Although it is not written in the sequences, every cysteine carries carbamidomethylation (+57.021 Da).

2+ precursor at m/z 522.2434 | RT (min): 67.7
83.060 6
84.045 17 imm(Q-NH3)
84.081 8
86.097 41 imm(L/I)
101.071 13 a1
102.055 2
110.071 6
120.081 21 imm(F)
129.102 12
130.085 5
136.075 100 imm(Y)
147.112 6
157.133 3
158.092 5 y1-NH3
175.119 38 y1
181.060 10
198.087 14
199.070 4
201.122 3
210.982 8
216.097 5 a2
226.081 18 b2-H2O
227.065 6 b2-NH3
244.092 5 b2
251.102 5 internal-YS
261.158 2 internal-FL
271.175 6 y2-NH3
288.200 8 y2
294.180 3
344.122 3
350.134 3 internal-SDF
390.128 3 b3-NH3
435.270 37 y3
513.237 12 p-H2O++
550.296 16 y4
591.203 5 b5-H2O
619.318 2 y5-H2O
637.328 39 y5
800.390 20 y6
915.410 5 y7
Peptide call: QDYSDFLR
ID confidence: high, 99%
Formula: C46H66N12O16; Monoisotopic mass: 1042.4720 Da; Share of listed intensity explained: 82%; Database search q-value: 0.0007; Precursor neutral mass: 1042.472 Da; Order not fixed by the main ion series: none

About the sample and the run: Sample conditions: organism: human gut metagenome; material: feces. The protein sample was treated with trypsin for digestion. Instrument for these spectra: Q Exactive HF.